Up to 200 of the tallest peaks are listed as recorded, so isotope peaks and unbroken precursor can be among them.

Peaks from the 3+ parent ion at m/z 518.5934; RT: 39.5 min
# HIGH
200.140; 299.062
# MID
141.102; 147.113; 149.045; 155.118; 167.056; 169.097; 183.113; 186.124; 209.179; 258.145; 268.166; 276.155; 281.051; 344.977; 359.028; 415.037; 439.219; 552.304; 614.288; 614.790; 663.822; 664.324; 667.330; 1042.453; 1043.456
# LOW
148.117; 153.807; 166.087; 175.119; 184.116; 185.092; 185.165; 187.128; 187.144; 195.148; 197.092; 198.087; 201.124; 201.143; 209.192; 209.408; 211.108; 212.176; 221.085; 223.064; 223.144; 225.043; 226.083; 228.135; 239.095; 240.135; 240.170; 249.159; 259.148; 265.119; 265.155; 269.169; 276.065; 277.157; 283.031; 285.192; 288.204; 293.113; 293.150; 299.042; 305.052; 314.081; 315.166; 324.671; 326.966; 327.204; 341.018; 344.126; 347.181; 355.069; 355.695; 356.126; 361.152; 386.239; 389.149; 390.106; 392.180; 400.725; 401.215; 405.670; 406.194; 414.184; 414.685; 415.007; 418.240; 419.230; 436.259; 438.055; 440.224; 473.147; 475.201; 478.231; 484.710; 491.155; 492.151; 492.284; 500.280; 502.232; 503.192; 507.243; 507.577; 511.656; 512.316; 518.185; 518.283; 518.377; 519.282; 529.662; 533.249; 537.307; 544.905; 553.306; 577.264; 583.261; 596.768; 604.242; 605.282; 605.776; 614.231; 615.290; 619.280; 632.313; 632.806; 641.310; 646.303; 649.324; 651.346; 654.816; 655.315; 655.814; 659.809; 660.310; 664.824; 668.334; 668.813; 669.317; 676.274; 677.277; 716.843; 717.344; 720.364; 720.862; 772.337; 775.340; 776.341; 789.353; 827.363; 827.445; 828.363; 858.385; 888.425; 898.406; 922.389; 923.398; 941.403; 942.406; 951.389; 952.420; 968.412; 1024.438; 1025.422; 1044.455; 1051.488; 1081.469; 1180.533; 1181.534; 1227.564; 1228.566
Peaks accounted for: 147.113 y1 | 148.117 y1 isotope | 200.140 a2 | 201.143 a2 isotope | 211.108 b2-NH3 | 228.135 b2 | 258.145 y2-H2O | 259.148 y2-H2O isotope | 276.155 y2 | 277.157 y2 isotope | 327.204 b3 | 355.695 b6-NH3++ | 386.239 internal VK[+57.0215]T | 389.149 internal C[+57.0215]DL | 390.106 internal NC[+57.0215]D | 392.180 internal DLY | 401.215 internal K[+57.0215]TN | 405.670 y6-NH3++ | 414.184 y6++ | 414.685 y6++ isotope | 439.219 y3 | 440.224 y3 isotope | 491.155 internal TNC[+57.0215]D | 500.280 internal VK[+57.0215]TN | 503.192 internal NC[+57.0215]DL | 512.316 b4 | 552.304 y4 | 553.306 y4 isotope | 605.282 y9-H2O++ | 605.776 y9-NH3++ | 614.288 y9++ | 614.790 y9++ isotope | 615.290 y9++ 2nd isotope | 649.324 y5-H2O | 654.816 y10-H2O++ | 655.315 y10-H2O++ isotope | 655.814 y10-H2O++ 2nd isotope | 663.822 y10++ | 664.324 y10++ isotope | 664.824 y10++ 2nd isotope | 667.330 y5 | 668.334 y5 isotope | 720.364 y11++ | 720.862 y11++ isotope | 827.363 y6 | 828.363 y6 isotope | 923.398 y7-H2O | 941.403 y7 | 942.406 y7 isotope | 1024.438 y8-H2O | 1025.422 y8-NH3 | 1042.453 y8 | 1043.456 y8 isotope | 1044.455 y8 2nd isotope | 1227.564 y9 | 1228.566 y9 isotope
Putative peptide: NLVK[+57.0215]TNC[+57.0215]DLYEK [probable]
Mods: carbamidomethylation on K4 and carbamidomethylation on C7 | Molecular formula: C66H108N18O23S | Calculated monoisotopic mass: 1552.7555 Da | Share of listed intensity explained: 42% | Bond coverage: 11 of 11 | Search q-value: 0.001 | From protein: Albumin (Alb, P07724) | Protein's organism: Mus musculus | Measured neutral mass: 1552.758 Da | Order not fixed by the main ion series: none

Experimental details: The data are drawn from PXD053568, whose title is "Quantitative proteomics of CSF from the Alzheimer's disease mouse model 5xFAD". Species of origin: Mus musculus. Recorded for this sample: material: cerebrospinal fluid. The enzyme used for digestion was trypsin. Note that the data were acquired on Q Exactive HF with HCD fragmentation.